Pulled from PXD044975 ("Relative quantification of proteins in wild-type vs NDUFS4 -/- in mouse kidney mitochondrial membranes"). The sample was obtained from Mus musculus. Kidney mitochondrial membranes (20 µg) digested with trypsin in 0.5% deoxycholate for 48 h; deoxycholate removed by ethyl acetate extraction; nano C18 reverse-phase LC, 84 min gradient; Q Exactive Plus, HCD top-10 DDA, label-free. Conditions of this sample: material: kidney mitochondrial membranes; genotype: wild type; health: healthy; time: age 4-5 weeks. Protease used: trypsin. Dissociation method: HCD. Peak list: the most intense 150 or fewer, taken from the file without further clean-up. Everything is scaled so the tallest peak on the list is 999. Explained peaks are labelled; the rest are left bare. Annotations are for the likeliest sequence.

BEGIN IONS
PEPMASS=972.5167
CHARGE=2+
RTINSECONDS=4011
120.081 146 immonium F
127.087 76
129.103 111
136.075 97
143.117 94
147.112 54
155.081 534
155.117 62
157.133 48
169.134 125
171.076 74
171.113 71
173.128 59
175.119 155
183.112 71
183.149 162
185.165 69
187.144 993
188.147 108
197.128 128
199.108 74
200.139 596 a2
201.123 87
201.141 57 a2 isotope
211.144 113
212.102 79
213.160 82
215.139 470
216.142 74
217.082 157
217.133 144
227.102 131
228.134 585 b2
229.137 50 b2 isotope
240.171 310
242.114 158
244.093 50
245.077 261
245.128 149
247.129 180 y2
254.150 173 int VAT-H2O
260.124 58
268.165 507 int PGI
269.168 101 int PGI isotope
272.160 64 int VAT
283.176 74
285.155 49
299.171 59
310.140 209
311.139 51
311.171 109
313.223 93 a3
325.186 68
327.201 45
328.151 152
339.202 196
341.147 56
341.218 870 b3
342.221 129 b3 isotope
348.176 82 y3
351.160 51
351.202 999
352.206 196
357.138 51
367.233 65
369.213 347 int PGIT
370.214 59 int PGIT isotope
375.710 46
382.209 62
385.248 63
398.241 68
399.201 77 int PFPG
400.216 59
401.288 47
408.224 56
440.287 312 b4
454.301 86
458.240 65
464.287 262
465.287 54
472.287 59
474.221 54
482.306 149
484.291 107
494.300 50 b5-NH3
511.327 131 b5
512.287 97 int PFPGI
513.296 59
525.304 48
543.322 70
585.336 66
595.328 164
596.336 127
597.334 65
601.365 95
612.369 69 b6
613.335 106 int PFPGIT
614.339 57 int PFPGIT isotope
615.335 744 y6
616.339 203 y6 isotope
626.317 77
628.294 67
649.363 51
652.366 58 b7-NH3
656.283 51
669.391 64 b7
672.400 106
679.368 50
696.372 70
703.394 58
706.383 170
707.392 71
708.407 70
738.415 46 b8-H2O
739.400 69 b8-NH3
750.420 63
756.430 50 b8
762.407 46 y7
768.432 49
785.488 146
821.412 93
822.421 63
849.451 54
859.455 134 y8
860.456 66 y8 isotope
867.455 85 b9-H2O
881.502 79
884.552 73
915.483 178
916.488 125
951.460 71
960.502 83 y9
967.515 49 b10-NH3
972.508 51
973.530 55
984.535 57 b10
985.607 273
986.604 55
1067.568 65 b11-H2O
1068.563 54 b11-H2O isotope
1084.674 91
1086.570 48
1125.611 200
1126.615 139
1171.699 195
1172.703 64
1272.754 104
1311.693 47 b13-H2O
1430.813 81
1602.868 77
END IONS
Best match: NILVATGSEVTPFPGITID (almost certain, 99%)
PTMs: none | Chemical formula: C88H142N20O29 | Error: -3.2 ppm | Backbone bonds with an ion: 13 of 18 | From protein: Dihydrolipoyl dehydrogenase, mitochondrial (Dld, O08749) | Species: Mus musculus | Precursor neutral mass: 1943.019 Da | Termini: one end was not made by the enzyme